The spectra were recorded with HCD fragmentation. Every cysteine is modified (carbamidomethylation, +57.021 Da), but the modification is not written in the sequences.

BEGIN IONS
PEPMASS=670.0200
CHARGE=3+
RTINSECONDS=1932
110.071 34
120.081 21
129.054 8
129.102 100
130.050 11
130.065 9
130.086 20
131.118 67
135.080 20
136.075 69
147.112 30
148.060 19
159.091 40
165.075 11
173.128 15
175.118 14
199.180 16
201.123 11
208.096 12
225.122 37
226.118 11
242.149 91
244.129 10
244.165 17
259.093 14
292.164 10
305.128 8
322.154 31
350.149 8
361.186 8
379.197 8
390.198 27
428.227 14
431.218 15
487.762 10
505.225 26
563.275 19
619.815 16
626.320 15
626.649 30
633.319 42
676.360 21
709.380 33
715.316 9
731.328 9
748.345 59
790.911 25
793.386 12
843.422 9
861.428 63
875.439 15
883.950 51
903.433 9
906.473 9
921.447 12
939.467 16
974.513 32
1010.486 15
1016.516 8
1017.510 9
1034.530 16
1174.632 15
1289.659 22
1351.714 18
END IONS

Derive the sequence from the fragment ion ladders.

The uncharged mass of the precursor at m/z 670.0200 (3+) is 2007.038 Da.

y series, C-terminal residue first, counted from water plus a proton (19.018):
y1 147.112: +128.094 = K
y3 390.198: +243.086 = perhaps D + Q, or E + N, or G + W (order unknown)
y4 505.225: +115.027 = D
y5 633.319: +128.094 = K
y6 748.345: +115.026 = D
y7 861.428: +113.083 = L/I
y8 974.513: +113.085 = L/I
y10 1174.632: +200.119 = perhaps L/I + S, or T + V (order unknown)
y11 1289.659: +115.027 = D
Between the last y ion and the whole peptide (MH+): 718.39 = a gap of unknown composition

b ladder as read from the N-terminus, with a proton (1.007) as the base:
b2 242.149: +241.142 = perhaps L/I + Q (order unknown)
b3 428.227: +186.078 = W
b ion 921.447: +493.220 = a gap of unknown composition
b ion 1034.530: +113.083 = L/I

From b 428.227, y 1289.659 and the neutral mass: 291.17 = perhaps K + Y (order unknown)
From b 921.447, y 1174.632 and the neutral mass: 87.03 = S

That gives [241.142 Da]W[291.17 Da]DSLLLDKD[243.086 Da]K; these steps do not settle the rest. Mass does not tell L from I, so L stands for either.

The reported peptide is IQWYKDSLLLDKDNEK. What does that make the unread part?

Gap 241.142 -> IQ (241.143)
Gap 291.17 -> YK (291.158)
Gap 243.086 -> NE (243.086)
Its calculated mass is 2007.031 Da, and the precursor gives 2007.038.

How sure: high, 99%
Ion assignments: y1-H2O at 129.102; y1-NH3 at 130.086; immonium Y at 136.075; y1 at 147.112; immonium W at 159.091; internal-SL-CO at 173.128; internal-SL at 201.123; b2-NH3 at 225.122; b2 at 242.149; internal-KD at 244.129; internal-YK at 292.164; internal-WY-CO at 322.154; internal-WY at 350.149; y3 at 390.198; b3 at 428.227; y7(2+) at 431.218; y8(2+) at 487.762; y4 at 505.225; y5 at 633.319; y12(2+) at 709.380; y6 at 748.345; y13(2+) at 790.911; y7-H2O at 843.422; y7 at 861.428; y14-NH3(2+) at 875.439; y14(2+) at 883.950; b7-H2O at 903.433; b7 at 921.447; y15-NH3(2+) at 939.467; y8 at 974.513; b8-H2O at 1016.516; b8-NH3 at 1017.510; b8 at 1034.530; y10 at 1174.632; y11 at 1289.659